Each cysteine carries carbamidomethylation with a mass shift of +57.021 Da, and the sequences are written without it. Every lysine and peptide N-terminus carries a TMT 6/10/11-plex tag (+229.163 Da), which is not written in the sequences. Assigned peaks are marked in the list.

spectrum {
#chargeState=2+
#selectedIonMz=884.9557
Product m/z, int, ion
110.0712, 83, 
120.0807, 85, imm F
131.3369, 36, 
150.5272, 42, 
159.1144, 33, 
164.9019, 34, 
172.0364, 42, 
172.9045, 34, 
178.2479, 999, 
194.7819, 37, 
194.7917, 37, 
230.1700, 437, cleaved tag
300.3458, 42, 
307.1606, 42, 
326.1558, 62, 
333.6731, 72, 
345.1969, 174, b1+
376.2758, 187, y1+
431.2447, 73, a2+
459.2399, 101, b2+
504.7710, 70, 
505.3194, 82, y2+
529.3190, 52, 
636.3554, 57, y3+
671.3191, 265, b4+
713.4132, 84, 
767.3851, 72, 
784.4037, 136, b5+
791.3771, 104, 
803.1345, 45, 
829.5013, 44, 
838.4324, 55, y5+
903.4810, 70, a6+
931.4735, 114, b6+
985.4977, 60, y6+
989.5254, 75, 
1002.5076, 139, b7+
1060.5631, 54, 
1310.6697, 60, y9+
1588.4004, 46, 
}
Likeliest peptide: DNPDLFAMMEK, 99%
Calculated monoisotopic mass: 1767.8941 Da
Mass error: +1.5 ppm
Explained intensity: 48%
Backbone bonds with an ion: 9 of 10
Species: Homo sapiens
Neutral mass: 1767.897 Da

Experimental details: The sample material stems from Homo sapiens. Experimental condition: material: secretome (cell culture supernatant). The protein sample was treated with trypsin for digestion. Measured on Q Exactive.